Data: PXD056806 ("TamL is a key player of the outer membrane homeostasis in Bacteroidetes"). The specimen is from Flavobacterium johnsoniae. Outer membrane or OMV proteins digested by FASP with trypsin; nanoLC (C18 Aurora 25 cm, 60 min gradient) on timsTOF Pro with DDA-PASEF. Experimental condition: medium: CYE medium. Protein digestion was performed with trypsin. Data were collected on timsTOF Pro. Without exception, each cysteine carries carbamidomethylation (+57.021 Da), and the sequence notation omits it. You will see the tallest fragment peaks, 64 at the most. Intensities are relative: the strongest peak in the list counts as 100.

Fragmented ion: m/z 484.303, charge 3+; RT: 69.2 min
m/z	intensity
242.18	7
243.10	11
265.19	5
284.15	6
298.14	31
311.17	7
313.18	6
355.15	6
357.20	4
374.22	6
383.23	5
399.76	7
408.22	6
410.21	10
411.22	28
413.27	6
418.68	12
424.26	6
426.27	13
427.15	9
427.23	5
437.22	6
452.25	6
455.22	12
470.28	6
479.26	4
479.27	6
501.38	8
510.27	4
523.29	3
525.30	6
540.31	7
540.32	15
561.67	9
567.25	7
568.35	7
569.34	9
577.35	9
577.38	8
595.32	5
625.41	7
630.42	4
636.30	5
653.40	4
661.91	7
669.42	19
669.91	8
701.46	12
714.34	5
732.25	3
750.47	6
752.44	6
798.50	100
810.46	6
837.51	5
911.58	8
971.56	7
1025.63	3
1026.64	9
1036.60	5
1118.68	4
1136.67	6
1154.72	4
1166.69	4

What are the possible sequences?
  IALQNLPAELIKK	0.99

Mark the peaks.
- 313.18: int(ALQ)
- 399.76: y7^2
- 411.22: int(LPAE)
- 426.27: b4
- 427.23: int(ALQN)
- 501.38: y4
- 523.29: b5-NH3
- 540.31: b5
- 568.35: y10-H2O^2
- 577.35: y10^2
- 630.42: y5
- 653.40: b6
- 669.42: y12^2
- 701.46: y6
- 798.50: y7
- 911.58: y8
- 1025.63: y9
- 1136.67: y10-NH3